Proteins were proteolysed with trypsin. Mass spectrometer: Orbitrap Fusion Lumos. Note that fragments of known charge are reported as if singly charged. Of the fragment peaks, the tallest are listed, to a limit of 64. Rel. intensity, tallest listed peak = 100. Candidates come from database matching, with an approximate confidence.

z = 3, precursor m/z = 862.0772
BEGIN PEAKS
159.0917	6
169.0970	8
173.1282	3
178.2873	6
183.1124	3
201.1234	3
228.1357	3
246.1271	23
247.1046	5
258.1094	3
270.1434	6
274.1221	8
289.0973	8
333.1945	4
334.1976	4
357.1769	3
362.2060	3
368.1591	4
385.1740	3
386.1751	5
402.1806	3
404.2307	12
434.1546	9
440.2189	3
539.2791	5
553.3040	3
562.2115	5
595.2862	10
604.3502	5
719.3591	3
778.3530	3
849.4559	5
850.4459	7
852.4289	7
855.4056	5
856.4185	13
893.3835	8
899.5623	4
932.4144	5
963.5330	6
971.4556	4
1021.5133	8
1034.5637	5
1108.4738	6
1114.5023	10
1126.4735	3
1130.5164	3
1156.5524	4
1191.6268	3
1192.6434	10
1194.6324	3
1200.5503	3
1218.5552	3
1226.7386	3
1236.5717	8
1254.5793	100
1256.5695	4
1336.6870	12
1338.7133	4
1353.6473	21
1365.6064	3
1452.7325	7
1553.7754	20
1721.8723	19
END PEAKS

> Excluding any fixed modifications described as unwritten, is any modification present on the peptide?
Yes. The peptide carries the following: carbamidomethylation on C1 and carbamidomethylation on C3.

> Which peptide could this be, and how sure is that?
C(+57.02)LC(+57.02)QLGAEVTVVPWDHELDSQK, probability 0.99

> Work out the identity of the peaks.
159.0917 (imm(W)), 173.1282 (int. VT-CO), 183.1124 (int. VT-H2O), 201.1234 (int. VT), 246.1271 (a2), 258.1094 (int. GAE), 274.1221 (b2), 289.0973 (int. C(+57.02)Q), 357.1769 (int. GAEV), 362.2060 (y3), 402.1806 (int. LC(+57.02)Q), 434.1546 (b3), 562.2115 (b4), 719.3591 (y6), 778.3530 (int. PWDHEL), 856.4185 (y7), 932.4144 (b8), 971.4556 (y8), 1114.5023 (b10-H2O), 1236.5717 (y10-H2O), 1254.5793 (y10), 1353.6473 (y11), 1452.7325 (y12), 1553.7754 (y13)

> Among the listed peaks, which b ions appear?
b2, b3, b4 and b8.